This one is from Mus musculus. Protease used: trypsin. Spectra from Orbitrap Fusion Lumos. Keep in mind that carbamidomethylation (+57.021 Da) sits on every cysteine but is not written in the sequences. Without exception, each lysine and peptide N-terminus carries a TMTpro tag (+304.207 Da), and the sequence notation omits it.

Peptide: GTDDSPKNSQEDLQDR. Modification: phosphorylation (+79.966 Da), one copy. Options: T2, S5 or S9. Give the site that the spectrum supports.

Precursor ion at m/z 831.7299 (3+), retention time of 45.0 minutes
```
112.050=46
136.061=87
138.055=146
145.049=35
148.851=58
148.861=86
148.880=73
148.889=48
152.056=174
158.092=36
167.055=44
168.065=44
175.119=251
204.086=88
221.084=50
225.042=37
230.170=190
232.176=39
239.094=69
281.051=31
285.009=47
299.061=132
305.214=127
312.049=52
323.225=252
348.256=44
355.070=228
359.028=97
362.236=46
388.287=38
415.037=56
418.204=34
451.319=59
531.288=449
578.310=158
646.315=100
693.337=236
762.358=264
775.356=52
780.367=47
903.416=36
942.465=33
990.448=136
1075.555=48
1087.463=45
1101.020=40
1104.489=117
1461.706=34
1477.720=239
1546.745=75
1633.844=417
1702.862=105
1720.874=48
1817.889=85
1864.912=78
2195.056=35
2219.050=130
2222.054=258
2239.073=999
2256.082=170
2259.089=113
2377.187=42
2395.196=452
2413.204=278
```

Localized to S5: GTDDS[+79.9663]PKNSQEDLQDR. There is a fit between b(3) at 578.310 and b(4) at 693.337 and S5, and none between b(3) at 578.310 and b(4) at 693.337 and T2. S5 fits y(8) at 990.448, y(9) at 1104.489 and y(11) at 1633.844; the alternative, S9, fails to.

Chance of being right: 0.99
Fragment ions:
y(4) 531.288
y(11) 1633.844
b(5)-98 762.358
y(1) 175.119
b(4) 693.337
b(3) 578.310
y(8) 990.448
tag ion 305.214
y(9) 1104.489
y(12)-98 1702.862
y(5) 646.315
y(13)-98 1817.889
b(12)-98 1864.912
y(6) 775.356
b(1) 362.236
y(9)-17 1087.463
y(7) 903.416
y(1)-17 158.092
y(3) 418.204